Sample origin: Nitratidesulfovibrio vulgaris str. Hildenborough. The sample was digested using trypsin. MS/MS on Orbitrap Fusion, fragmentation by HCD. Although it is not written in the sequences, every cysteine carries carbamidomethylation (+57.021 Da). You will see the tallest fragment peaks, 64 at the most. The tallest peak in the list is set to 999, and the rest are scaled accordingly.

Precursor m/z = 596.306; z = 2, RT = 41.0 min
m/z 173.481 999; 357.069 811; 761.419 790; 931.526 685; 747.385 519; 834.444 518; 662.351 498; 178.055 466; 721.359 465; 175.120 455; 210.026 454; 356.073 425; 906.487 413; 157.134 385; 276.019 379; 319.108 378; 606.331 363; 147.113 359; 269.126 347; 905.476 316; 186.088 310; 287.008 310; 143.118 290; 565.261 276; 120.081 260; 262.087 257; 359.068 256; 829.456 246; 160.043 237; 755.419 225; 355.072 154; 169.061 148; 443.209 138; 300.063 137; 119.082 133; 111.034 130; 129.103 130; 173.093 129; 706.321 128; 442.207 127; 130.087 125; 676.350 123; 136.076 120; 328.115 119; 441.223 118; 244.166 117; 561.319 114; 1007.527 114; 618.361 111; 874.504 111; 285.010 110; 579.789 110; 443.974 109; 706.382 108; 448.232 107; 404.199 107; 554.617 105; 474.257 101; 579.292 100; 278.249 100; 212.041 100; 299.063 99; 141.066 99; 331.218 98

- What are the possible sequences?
  ANTALDMTNLK [near certain, 99%]

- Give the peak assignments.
  129.103 (y(1)-H2O), 130.087 (y(1)-NH3), 147.113 (y(1)), 169.061 (b(2)-NH3), 186.088 (b(2)), 269.126 (b(3)-H2O), 606.331 (y(5)), 721.359 (y(6)), 834.444 (y(7)), 905.476 (y(8))

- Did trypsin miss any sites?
  Missed cleavages: none.

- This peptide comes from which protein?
  MazG family protein (DVU_1186, Q72CU7), residues 215 to 225.

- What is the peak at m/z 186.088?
  mz=186.088; ion=b(2); description=the first 2 residues (AN), charge 1+